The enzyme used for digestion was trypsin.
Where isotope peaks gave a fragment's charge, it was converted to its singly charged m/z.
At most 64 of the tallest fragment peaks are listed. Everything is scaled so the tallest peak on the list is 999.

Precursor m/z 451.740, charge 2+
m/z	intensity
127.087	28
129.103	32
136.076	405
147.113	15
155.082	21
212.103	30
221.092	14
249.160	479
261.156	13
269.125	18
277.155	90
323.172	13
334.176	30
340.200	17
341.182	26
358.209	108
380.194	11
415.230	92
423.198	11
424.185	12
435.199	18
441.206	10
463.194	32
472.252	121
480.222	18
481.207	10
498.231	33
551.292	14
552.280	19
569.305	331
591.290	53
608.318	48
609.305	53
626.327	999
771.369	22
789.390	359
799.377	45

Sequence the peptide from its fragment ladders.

At charge 2+, a precursor m/z of 451.740 gives a neutral mass of 901.465 Da.

The y-ion series, read from the C-terminus, with a start of 19.018 (water plus a proton):
y1 147.113: +128.095 = K
y2 261.156: +114.043 = N
y3 358.209: +97.053 = P
y4 415.230: +57.021 = G
y5 472.252: +57.022 = G
y6 569.305: +97.053 = P
y7 626.327: +57.022 = G
y8 789.390: +163.063 = Y
MH+ exceeds the last y ion by 113.08, corresponding to L/I

b-ion ladder, read starting at the N-terminus, from a single proton (1.007):
b2 277.155: +276.148 = perhaps L/I + Y (order unknown)
b3 334.176: +57.021 = G

The matched sequence, LYGPGGPNK, has a theoretical mass of 901.466 Da. These steps cannot tell L from I.

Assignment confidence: confident
Annotation:
y1+: 147.113
y2+: 261.156
y3+: 358.209
y4+: 415.230
y5+: 472.252
y6+: 569.305
y7+: 626.327
y8+: 789.390
b2+: 277.155
b3+: 334.176
y1-H2O+: 129.103
y3-H2O+: 340.200
y3-NH3+: 341.182
y6-NH3+: 552.280
y7-NH3+: 609.305
a2+: 249.160
internal-GP-CO: 127.087
internal-GP: 155.082
internal-PN: 212.103
internal-YG: 221.092
internal-GPN: 269.125
internal-PGGPN: 423.198
imm. Y: 136.076